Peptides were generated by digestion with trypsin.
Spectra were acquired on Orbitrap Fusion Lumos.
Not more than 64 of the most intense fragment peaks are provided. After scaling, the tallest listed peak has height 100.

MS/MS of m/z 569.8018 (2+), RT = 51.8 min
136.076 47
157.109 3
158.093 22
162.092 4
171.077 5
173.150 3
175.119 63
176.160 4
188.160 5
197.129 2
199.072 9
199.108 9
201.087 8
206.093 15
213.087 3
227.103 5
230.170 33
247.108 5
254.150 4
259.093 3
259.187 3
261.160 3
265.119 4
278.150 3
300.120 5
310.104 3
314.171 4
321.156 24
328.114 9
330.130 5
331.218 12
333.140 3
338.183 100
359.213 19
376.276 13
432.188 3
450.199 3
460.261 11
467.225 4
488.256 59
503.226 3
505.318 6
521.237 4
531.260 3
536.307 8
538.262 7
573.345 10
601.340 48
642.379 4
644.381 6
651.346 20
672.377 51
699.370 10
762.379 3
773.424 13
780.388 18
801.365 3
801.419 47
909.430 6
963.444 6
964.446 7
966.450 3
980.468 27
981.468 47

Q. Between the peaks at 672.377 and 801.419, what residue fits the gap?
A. The observed gap, 129.042, agrees with the residue mass of glutamate (E), 129.043.

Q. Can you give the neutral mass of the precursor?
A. That works out to 1137.589 Da: (m/z − 1.00728) × 2.

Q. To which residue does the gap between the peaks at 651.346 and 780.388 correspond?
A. A difference of 129.042 is observed; it matches glutamate (E), residue mass 129.043.

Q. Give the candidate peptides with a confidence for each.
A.
1. [TMT6plex]-EEIAEYR | secure

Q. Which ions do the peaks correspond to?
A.
- immonium Y, 136.076
- y1-H2O, 157.109
- y1-NH3, 158.093
- y1, 175.119
- AE internal, 201.087
- cleaved tag, 230.170
- EIA internal, 314.171
- y2-NH3, 321.156
- a1, 331.218
- y2, 338.183
- b1, 359.213
- y3-NH3, 450.199
- a2, 460.261
- y3, 467.225
- b2, 488.256
- y4-NH3, 521.237
- y4, 538.262
- a3, 573.345
- b3, 601.340
- a4, 644.381
- y5, 651.346
- b4, 672.377
- y6-H2O, 762.379
- a5, 773.424
- y6, 780.388
- b5, 801.419

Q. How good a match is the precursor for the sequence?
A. +1.9 ppm, based on a calculated m/z of 569.8007.

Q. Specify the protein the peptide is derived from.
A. Neurofilament medium polypeptide (Nefm, P08553), residues 313 to 319.

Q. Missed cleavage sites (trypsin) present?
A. There are none.

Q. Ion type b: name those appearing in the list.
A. b1, b2, b3, b4 and b5.